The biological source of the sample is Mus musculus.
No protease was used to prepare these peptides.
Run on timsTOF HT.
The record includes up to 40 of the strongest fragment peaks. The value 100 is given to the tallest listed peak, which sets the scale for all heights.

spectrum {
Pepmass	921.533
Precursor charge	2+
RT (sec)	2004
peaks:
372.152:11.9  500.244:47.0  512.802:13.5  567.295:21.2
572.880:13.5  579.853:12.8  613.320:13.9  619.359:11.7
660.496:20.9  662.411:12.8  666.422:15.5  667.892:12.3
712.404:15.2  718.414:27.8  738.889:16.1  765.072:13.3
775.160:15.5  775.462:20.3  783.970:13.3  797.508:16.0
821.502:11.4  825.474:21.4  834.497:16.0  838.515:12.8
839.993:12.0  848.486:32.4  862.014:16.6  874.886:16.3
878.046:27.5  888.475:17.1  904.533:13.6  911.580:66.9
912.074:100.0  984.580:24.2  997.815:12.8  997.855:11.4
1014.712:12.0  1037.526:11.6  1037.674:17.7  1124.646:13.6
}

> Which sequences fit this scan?
AENGKLVINGKPITIFQ
Reliability: 99%
Could also be: n/a

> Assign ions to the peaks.
b4 372.15; b5 500.24; b6 613.32; b13^2 667.89; b7 712.40; y6 718.41; y15^2 821.50; b8 825.47; b16-NH3^2 839.99; b16^2 848.49; b11 1124.65

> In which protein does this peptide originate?
Glyceraldehyde-3-phosphate dehydrogenase (Gapdh, P16858), residues 60 to 76 (other genes whose proteins hold it: 2).

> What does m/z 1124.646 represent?
For m/z 1124.646, the assignment is b11: the first 11 residues (AENGKLVINGK), charge 1+.

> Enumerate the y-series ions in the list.
y6 and y15.